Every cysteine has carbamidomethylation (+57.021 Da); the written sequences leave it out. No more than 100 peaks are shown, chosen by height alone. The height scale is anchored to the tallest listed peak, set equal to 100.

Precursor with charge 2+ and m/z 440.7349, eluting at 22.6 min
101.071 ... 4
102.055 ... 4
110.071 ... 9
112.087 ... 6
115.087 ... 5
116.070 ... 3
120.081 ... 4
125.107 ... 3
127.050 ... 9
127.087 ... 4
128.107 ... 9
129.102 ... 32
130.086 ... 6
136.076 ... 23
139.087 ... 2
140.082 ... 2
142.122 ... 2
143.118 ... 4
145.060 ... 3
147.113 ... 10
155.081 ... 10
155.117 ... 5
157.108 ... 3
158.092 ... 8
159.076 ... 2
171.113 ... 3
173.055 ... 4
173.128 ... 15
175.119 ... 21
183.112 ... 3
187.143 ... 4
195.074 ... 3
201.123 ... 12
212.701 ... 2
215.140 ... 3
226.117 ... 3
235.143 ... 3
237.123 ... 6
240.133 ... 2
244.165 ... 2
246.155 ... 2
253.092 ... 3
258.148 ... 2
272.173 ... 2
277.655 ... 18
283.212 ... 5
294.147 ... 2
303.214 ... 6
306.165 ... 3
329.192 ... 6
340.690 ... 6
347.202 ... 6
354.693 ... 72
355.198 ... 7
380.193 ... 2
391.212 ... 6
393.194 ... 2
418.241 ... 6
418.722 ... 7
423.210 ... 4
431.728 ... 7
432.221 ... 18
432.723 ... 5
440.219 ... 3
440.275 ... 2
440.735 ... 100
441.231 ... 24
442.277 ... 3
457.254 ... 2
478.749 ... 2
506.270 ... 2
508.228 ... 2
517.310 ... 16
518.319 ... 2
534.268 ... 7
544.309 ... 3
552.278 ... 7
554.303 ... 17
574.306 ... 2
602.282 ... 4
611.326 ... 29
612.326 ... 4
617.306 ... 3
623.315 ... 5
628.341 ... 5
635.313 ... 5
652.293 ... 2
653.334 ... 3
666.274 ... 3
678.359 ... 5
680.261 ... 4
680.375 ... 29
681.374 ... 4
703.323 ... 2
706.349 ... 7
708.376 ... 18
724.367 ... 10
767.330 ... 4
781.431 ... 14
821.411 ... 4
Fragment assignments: 102.055 = Imm-E | 112.087 = Imm-R-17 | 120.081 = Imm-F | 157.108 = y1-18 | 158.092 = y1-17 | 175.119 = y1 | 246.155 = y2 | 329.192 = y3-18 | 347.202 = y3 | 431.728 = prec-18(2+) | 432.221 = prec-17(2+) | 432.723 = prec-17(2+) 13C | 440.735 = prec(2+) | 506.270 = a4 | 534.268 = b4 | 617.306 = b5-18 | 623.315 = y5 | 635.313 = b5 | 678.359 = a6 | 706.349 = b6 | 724.367 = y6
Top candidate: RTFETAR (confidence 99%)
Chemical formula: C37H61N13O12 | Matched intensity: 28% | Bonds covered: 5 of 6 | Protein match: Epsilon-sarcoglycan (Sgce, O70258) | Protein's organism: Mus musculus | Neutral mass: 879.455 Da

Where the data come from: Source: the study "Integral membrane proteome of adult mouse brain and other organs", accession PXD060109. The sample originates from Mus musculus. Experimental condition: genotype: wild type; material: bladder; extract: integral membrane fraction (carbonate-extracted); time: adult. Cleaved with trypsin.